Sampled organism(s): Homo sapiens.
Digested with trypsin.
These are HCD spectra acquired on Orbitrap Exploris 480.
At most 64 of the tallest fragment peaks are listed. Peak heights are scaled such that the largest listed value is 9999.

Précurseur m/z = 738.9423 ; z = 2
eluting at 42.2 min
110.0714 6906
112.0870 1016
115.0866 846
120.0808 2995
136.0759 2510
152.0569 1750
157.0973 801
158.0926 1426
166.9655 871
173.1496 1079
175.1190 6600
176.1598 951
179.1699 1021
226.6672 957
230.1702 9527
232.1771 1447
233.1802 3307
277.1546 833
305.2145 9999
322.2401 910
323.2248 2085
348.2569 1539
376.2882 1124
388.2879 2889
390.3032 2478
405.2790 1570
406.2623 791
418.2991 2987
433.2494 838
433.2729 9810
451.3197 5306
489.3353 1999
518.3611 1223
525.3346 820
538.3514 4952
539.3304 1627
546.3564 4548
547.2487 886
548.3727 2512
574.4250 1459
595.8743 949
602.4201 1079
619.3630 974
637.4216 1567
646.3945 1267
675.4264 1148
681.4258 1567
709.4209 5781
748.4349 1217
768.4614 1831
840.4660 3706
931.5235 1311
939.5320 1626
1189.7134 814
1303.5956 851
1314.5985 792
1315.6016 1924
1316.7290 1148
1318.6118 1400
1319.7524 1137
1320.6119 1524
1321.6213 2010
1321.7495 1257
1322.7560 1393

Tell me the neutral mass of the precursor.
Subtract 1.00728 from the m/z and multiply the result by 2: 1475.870 Da.

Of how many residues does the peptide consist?
It has 7 residues.

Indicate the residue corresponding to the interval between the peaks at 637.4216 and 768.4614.
A difference of 131.0398 is observed; it matches methionine (M), residue mass 131.0405.

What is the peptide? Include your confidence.
- [TMTpro]-QLYMVSK[TMTpro] (near certain, 99%)

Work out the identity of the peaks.
y1 = 451.3197, y2 = 538.3514, y3 = 637.4216, y4 = 768.4614, y5 = 931.5235, b1 = 433.2729, b2 = 546.3564, b3 = 709.4209, b4 = 840.4660, b5 = 939.5320, a1 = 405.2790, a2 = 518.3611, a3 = 681.4258, Imm-Y = 136.0759, intact tag = 305.2145

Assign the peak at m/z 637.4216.
What appears at m/z 637.4216 is y3, namely the last 3 residues (VSK), charge 1+.

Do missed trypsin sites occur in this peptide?
No.

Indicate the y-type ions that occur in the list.
y1, y2, y3, y4 and y5.

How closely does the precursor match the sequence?
Theory gives m/z 738.9406; the error is then +2.3 ppm.